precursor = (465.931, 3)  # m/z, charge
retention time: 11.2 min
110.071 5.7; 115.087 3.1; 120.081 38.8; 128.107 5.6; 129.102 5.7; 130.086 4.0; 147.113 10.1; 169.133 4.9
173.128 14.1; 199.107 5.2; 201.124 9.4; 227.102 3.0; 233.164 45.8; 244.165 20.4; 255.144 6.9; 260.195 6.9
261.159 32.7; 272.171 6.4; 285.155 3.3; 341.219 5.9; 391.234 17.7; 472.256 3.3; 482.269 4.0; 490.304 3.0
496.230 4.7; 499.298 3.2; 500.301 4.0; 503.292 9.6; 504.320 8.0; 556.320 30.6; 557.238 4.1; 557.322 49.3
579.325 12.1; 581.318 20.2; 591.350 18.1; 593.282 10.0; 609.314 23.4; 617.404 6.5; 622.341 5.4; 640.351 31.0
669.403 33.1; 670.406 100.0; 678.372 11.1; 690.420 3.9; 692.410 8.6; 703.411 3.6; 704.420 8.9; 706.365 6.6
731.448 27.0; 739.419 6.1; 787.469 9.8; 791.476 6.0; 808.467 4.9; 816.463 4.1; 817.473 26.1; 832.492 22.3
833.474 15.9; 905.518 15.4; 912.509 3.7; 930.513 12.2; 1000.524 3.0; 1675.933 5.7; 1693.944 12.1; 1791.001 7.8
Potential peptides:
1) FGPHGIPVTVFPK | 0.99
Mods: none
Calculated mass: 1394.7711 Da
Matched intensity: 24%
Bonds covered: 8 of 12
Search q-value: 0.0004
Observed mass: 1394.771 Da
Fragment annotation: imm H (110.071), imm F (120.081), y1-H2O (129.102), y1-NH3 (130.086), y1 (147.113), y2 (244.165), y3 (391.234), y4 (490.304), b5 (496.230), a6 (581.318), y5 (591.350), b6 (609.314), a7 (678.372), y6 (690.420), b7 (706.365), y7 (787.469)

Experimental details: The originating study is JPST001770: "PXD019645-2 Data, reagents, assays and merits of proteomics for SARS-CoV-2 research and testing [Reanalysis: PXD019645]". The peptides come from proteins digested with trypsin. The peptides were measured on Orbitrap Fusion Lumos.